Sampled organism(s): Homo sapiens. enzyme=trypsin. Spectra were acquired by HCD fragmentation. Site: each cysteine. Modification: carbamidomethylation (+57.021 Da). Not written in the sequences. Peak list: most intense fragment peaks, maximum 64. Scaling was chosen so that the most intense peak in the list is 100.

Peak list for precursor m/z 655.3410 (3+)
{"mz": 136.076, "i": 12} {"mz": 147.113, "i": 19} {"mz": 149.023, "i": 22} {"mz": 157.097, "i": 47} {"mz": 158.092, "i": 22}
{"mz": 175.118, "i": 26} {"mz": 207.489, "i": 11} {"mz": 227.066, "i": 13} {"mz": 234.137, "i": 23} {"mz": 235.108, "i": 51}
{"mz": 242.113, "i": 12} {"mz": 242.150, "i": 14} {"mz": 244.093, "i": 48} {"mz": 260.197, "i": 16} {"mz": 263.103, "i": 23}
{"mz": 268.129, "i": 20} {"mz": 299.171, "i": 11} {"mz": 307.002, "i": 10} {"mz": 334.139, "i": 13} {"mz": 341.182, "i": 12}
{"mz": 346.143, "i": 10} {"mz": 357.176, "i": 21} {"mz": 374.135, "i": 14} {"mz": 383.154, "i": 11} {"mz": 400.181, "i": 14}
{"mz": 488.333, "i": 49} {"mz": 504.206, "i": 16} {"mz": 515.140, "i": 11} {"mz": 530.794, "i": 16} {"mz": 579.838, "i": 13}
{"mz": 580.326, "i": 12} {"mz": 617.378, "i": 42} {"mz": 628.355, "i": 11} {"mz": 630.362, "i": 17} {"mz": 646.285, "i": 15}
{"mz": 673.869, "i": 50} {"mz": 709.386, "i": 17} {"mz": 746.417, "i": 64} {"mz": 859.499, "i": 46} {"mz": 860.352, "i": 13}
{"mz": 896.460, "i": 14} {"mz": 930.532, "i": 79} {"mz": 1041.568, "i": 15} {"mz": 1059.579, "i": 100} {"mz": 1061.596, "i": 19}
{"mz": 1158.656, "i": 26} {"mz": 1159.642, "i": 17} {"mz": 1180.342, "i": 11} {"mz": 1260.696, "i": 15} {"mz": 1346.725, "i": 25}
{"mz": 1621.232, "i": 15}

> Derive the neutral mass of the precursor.
Evaluating 3 × (m/z − 1.00728) gives 1963.001 Da.

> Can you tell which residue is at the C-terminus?
It is arginine (R).

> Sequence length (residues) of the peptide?
17 residues in total.

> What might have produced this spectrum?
{"[Carbamyl]-LQDFASTVEALEEGKKR": "99%"}

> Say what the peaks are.
m/z 157.097: b(1)
m/z 158.092: y(1)-NH3
m/z 175.118: y(1)
m/z 235.108: int(DF-CO)
m/z 244.093: int(QD)
m/z 263.103: int(DF)
m/z 268.129: b(2)-NH3
m/z 334.139: int(DFA)
m/z 383.154: b(3)-NH3
m/z 400.181: b(3)
m/z 488.333: y(4)
m/z 579.838: y(10)++
m/z 617.378: y(5)
m/z 630.362: y(11)++
m/z 673.869: y(12)++
m/z 709.386: y(13)++
m/z 746.417: y(6)
m/z 859.499: y(7)
m/z 930.532: y(8)
m/z 1041.568: y(9)-H2O
m/z 1059.579: y(9)
m/z 1158.656: y(10)
m/z 1346.725: y(12)

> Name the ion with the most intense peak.
The peak at m/z 1059.579 belongs to y(9), i.e. the last 9 residues (EALEEGKKR), charge 1+.